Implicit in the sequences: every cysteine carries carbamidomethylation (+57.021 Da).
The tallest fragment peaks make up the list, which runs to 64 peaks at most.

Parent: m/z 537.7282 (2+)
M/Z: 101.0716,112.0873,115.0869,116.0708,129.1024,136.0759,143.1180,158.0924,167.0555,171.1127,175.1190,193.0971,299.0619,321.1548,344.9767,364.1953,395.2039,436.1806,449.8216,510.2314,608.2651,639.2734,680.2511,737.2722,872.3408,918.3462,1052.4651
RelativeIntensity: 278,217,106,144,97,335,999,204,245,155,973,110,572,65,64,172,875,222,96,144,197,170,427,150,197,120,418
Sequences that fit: {"GLQDEDGYR plus a sodium ion in place of a proton (+21.982 Da), site not determined": "90%"}
Species: Equus caballus
Ion assignments: 101.0716 = imm(Q); 112.0873 = imm(R-NH3); 136.0759 = imm(Y); 143.1180 = a2; 158.0924 = y1-NH3; 171.1127 = b2; 175.1190 = y1; 321.1548 = y2-NH3; 395.2039 = y3; 436.1806 = b4; 510.2314 = y4; 639.2734 = y5; 680.2511 = b6; 737.2722 = b7

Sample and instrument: Sample from Equus caballus. Proteins were subjected to digestion with trypsin. Acquisition instrument: Q Exactive.